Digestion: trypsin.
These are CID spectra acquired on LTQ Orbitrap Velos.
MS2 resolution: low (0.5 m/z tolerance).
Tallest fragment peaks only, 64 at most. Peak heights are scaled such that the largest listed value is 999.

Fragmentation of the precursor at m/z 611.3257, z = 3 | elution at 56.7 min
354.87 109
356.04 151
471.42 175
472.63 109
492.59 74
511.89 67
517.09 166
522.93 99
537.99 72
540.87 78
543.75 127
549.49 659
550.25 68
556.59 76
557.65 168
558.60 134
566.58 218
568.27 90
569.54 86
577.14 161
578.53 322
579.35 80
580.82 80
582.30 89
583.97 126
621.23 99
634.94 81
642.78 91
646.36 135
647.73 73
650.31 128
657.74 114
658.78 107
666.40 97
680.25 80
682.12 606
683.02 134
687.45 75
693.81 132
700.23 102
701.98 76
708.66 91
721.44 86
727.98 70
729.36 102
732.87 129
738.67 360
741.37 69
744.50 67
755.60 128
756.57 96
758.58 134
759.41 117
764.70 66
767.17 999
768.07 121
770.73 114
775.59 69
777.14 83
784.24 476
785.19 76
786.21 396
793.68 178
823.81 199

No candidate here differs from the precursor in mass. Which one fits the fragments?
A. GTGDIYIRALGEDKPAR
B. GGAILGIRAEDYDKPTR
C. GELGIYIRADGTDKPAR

Pick C, GELGIYIRADGTDKPAR. b and y ions matched: 3 for A, 7 for B and 9 for C.

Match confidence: confident
Marked peaks: [(471.42, "y(4)"), (687.45, "y(6)"), (744.50, "y(7)"), (682.12, "y(12)++"), (738.67, "y(13)++"), (767.17, "y(14)++"), (549.49, "y(15)+++")]